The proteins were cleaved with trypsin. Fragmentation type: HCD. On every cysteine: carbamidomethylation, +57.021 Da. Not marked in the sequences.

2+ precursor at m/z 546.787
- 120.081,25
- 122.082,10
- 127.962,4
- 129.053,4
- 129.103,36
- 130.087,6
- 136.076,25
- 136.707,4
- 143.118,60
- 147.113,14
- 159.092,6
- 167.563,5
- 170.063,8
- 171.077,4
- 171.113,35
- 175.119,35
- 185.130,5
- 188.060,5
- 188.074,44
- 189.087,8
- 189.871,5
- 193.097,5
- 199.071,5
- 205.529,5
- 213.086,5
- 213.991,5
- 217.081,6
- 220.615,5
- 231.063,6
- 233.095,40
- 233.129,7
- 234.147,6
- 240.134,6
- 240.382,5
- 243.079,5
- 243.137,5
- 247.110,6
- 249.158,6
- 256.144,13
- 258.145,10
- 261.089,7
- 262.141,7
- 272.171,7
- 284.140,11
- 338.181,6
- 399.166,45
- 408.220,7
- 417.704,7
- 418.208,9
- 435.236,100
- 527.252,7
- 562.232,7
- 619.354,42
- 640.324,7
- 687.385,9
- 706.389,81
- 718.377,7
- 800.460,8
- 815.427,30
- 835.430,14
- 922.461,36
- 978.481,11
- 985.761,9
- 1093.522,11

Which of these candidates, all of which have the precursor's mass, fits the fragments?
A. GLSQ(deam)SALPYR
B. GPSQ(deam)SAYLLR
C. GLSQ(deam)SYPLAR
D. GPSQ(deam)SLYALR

GLSQ(deam)SALPYR, listed as A.

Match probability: 99%
Annotation: 175.12 y(1); 338.18 y(2); 435.24 y(3); 619.35 y(5); 706.39 y(6); 835.43 y(7); 922.46 y(8); 171.11 b(2); 258.15 b(3); 418.21 y(3)-NH3; 240.13 b(3)-H2O; 527.25 b(6)-H2O; 640.32 b(7)-H2O; 143.12 a(2); 185.13 int. AL; 189.09 int. SQ(deam)-CO; 199.07 int. SQ(deam)-H2O; 217.08 int. SQ(deam); 136.08 imm. Y